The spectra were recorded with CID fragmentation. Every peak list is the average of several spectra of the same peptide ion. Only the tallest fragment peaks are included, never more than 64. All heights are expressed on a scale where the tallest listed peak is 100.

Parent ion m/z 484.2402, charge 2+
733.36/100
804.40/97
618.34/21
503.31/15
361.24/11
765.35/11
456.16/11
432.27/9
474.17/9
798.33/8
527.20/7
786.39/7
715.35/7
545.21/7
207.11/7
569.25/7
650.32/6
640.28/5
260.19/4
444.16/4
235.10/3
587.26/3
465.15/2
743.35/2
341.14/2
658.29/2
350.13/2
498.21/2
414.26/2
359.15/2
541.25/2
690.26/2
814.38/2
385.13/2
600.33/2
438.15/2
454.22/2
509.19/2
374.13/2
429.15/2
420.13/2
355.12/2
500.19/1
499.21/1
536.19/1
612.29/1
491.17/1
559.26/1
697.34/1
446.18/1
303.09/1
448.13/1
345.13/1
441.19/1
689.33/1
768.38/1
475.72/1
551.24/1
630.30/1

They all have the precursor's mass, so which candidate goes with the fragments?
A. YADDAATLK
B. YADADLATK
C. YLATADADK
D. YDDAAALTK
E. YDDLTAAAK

The answer is A. b and y ions with a match: 11 for A, 7 for B, 1 for C, 6 for D and 1 for E.

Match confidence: 0.99
Labelled peaks: a2 207.11, b2 235.10, y2 260.19, b3 350.13, int. DAAT 359.15, y3 361.24, y4-H2O 414.26, y4 432.27, b4 465.15, parent-NH3++ 475.72, y5 503.31, b5 536.19, y6-H2O 600.33, y6 618.34, b7-H2O 690.26, y7-H2O 715.35, y7 733.36, y8-H2O 786.39, y8 804.40